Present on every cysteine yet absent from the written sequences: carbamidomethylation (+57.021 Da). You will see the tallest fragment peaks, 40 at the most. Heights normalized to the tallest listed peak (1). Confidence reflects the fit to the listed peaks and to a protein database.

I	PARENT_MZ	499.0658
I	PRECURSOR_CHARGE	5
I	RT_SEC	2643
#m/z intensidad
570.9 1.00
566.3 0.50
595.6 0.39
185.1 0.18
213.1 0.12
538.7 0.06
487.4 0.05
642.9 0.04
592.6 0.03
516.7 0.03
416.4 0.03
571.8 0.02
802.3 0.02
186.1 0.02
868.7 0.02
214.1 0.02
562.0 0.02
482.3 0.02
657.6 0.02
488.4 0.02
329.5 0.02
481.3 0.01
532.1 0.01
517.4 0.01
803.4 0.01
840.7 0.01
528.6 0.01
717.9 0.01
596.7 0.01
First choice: LVESHGFEDYMKELGVGLALRK
P(correct): 90%
Other contenders: none close
Calculated mass: 2490.2941 Da
Precursor mass error: -0.6 ppm
Bonds covered: 5 of 21
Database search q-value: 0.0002
Source protein: Fatty acid-binding protein 5 (Fabp5, P55053)
Location: 13-34
Organism: Rattus norvegicus
Neutral mass: 2490.293 Da
Order taken from the database: L1-V2, E3-H5, G6-M11, K12-L18, L20-K22
Identified fragments: 185.1 -> a2, 213.1 -> b2, 416.4 -> y3, 487.4 -> y4, 488.4 -> y4 iso1, 566.3 -> b5, 592.6 -> y11++, 642.9 -> y17+++

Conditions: Origin (species): Rattus norvegicus. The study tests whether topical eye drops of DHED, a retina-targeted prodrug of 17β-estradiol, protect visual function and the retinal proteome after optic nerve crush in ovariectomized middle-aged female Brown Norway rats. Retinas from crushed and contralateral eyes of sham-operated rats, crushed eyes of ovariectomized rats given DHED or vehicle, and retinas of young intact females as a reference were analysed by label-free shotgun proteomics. Experimental condition: strain: Brown Norway; material: retina. The enzyme used for digestion was trypsin. Instrument for these spectra: LTQ Orbitrap Velos. The fragment scans are low resolution (about ±0.5 m/z).